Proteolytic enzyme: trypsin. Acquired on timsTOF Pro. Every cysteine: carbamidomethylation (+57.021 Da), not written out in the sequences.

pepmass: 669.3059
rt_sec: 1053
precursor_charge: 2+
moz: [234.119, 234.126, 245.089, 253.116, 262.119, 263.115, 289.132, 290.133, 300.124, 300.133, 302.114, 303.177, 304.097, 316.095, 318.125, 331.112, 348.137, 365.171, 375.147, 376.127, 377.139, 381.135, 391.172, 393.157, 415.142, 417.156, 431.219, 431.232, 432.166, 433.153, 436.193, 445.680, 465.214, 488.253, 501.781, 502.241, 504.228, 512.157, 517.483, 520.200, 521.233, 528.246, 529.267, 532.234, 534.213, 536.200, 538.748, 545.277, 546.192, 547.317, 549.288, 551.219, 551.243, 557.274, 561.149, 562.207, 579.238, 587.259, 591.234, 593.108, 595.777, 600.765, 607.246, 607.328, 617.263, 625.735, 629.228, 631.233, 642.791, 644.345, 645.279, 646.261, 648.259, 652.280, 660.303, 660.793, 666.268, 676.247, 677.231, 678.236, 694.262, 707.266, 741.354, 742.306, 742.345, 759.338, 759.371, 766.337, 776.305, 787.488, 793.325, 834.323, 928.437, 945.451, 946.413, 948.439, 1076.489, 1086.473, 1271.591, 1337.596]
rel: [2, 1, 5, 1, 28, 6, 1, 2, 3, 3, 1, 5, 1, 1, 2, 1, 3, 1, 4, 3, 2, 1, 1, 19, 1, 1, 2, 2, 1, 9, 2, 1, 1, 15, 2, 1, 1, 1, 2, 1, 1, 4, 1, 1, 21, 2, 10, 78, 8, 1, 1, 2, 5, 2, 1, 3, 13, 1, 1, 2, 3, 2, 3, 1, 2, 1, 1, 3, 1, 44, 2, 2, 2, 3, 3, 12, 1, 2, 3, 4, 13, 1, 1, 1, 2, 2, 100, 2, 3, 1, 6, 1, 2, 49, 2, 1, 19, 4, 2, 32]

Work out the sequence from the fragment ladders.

Converting the precursor at m/z 669.3059 (2+) to neutral mass gives 1336.597 Da.

With water plus a proton (19.018) as the starting point, the y ladder from the C-terminus reads:
y2 303.177: +284.159 = maybe Q + R; order not shown
y3 431.232: +128.055 = Q
y4 488.253: +57.021 = G
y5 545.277: +57.024 = G
y6 644.345: +99.068 = V
y7 759.371: +115.026 = D
y8 945.451: +186.080 = W
y9 1076.489: +131.038 = M
The last y ion falls 261.12 short of MH+, which corresponds to maybe F + N; order not shown

b fragments, read from the N-terminus, starting with one proton (1.007):
b2 262.119: +261.112 = maybe F + N; order not shown
b3 393.157: +131.038 = M
b4 579.238: +186.081 = W
b5 694.262: +115.024 = D
b6 793.325: +99.063 = V

From these steps alone: [gap 261.112]MWDVGGQ[gap 284.159].

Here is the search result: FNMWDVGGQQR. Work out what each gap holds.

The gap of 261.112 is FN, calculated 261.111.
The gap of 284.159 is QR, calculated 284.160.
Peptide mass: 1336.598 Da (calculated).

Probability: 0.99
Fragment ions: {"303.18": "y2", "431.23": "y3", "488.25": "y4", "545.28": "y5", "644.35": "y6", "759.37": "y7", "945.45": "y8", "1076.49": "y9", "538.75": "y9++", "595.78": "y10++", "262.12": "b2", "393.16": "b3", "579.24": "b4", "694.26": "b5", "793.33": "b6", "528.25": "y5-NH3", "741.35": "y7-H2O", "742.35": "y7-NH3", "587.26": "y10-NH3++", "245.09": "b2-NH3", "375.15": "b3-H2O", "376.13": "b3-NH3", "562.21": "b4-NH3", "676.25": "b5-H2O", "677.23": "b5-NH3", "776.31": "b6-NH3", "234.13": "a2", "551.24": "a4", "666.27": "a5", "660.30": "precursor-H2O++", "660.79": "precursor-NH3++", "1337.60": "precursor", "290.13": "int. MW-CO", "302.11": "int. WD", "318.13": "int. MW", "432.17": "int. NMW", "433.15": "int. MWD"}